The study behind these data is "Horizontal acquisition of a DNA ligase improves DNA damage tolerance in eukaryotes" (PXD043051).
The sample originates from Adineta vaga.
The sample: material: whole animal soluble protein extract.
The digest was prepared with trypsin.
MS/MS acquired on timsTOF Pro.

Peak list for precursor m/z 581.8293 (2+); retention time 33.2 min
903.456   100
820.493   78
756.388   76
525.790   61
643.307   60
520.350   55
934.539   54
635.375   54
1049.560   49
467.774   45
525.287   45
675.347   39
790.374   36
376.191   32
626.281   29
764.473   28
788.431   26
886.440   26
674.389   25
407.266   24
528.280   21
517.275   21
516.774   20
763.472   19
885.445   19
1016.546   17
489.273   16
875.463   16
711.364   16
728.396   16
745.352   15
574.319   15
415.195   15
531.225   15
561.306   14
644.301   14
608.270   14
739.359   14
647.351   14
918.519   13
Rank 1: LDNGKDLFIK, probability 99%
Modifications: none
Chemical formula: C53H87N13O16
Precursor error: +4.0 ppm
Backbone bonds with an ion: 9 of 9
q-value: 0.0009
Measured neutral mass: 1161.644 Da
Peaks accounted for: y3 at 407.266 | y4 at 520.350 | y5 at 635.375 | y6 at 763.472 | y7 at 820.493 | y8 at 934.539 | y8(2+) at 467.774 | y9 at 1049.560 | y9(2+) at 525.287 | b5 at 528.280 | b6 at 643.307 | b7 at 756.388 | b8 at 903.456 | b9 at 1016.546 | y9-NH3(2+) at 516.774 | b6-NH3 at 626.281 | b7-NH3 at 739.359 | b8-H2O at 885.445 | b8-NH3 at 886.440 | a7 at 728.396 | a8 at 875.463 | internal DLF at 376.191 | internal DNGK at 415.195 | internal DLFI at 489.273 | y9-NH3(2+) 13C at 517.275